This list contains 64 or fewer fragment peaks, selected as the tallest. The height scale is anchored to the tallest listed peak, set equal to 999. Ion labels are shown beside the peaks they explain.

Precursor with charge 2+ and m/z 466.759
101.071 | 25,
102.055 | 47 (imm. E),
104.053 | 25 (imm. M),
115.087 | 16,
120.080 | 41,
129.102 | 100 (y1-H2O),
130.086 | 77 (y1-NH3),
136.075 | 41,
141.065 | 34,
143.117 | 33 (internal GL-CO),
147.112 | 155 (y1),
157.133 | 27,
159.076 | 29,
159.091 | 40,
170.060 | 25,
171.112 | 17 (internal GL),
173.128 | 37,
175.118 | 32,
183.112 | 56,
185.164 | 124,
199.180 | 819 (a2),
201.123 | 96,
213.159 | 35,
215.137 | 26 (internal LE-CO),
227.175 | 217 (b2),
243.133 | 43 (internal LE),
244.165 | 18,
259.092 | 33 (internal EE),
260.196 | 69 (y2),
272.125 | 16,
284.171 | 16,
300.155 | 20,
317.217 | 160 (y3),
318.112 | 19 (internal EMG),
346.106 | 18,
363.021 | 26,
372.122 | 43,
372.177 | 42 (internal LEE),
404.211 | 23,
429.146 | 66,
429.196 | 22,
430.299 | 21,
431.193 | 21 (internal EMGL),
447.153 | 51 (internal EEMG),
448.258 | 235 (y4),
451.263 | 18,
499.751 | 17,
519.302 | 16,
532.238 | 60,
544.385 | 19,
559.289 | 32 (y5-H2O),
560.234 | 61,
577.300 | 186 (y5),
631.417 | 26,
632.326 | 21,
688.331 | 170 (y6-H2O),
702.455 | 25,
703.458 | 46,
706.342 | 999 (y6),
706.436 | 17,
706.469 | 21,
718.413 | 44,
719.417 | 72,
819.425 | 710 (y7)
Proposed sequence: ILEEMGLK (very strong)
Mods: none
Monoisotopic mass: 931.5049 Da
Cleavages seen: 7 of 7
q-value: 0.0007
Protein: glutamate--tRNA ligase (AXG93_3217s1490, A0A176VXX8)
Position in protein: 425-432
Precursor neutral mass: 931.503 Da
Residues whose order the peaks leave open: none

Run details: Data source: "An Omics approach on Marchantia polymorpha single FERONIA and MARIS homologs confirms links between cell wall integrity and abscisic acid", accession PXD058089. The material is from Marchantia polymorpha. The sample: run type: fraction series; material: thallus with rhizoids; pooled conditions: Tak-1, Tak-2, Mpfer-1, Mpmri-1; extract: strong cation exchange fractionation; fraction: SCX fraction 5. Peptides were generated by digestion with trypsin. MS/MS on Q Exactive Plus, fragmentation by HCD.